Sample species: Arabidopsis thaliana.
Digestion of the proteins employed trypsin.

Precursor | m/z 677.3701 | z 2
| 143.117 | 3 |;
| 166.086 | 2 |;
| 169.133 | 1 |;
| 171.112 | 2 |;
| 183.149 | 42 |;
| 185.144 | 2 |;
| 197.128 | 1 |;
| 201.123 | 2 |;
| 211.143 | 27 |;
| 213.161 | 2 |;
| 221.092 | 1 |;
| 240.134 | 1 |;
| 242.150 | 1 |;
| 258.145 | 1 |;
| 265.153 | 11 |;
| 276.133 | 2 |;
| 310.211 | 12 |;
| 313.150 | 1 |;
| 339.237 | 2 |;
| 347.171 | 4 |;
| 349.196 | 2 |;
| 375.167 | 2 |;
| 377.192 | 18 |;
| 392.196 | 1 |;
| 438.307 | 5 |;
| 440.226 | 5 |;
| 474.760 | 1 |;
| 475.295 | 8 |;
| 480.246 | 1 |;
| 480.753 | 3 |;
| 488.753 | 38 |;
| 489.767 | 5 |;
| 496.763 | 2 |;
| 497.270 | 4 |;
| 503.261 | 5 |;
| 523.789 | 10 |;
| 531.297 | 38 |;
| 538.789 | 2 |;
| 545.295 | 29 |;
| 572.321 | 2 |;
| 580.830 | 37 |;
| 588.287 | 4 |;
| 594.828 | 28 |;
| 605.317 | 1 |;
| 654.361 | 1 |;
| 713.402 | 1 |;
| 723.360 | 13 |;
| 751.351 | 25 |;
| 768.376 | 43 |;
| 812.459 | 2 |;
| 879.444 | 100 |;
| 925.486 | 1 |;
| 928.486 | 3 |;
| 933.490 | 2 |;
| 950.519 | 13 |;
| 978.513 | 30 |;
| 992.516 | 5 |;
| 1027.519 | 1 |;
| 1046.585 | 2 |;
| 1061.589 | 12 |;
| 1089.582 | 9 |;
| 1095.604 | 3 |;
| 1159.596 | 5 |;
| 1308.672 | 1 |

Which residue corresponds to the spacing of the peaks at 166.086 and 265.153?
Subtraction gives 99.067, which matches the residue mass of valine (V) (99.068).

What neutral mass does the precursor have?
The value is 1352.726 Da, the product of (m/z − 1.00728) and 2.

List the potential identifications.
  YGRPGGYKPIVF	0.99

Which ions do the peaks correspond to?
y1 (166.086), y2 (265.153), y4 (475.295), b2 (221.092), b3 (377.192), b6 (588.287), b7 (751.351), b8 (879.444), b8++ (440.226), b9++ (488.753), b10 (1089.582), b10++ (545.295), b11++ (594.828), a3 (349.196), a7 (723.360), a10 (1061.589), internal PI-CO (183.149), internal PI (211.143), internal IV (213.161), internal PIV (310.211), internal KPI (339.237), internal PGGY (375.167), internal KPIV (438.307), internal PGGYK (503.261)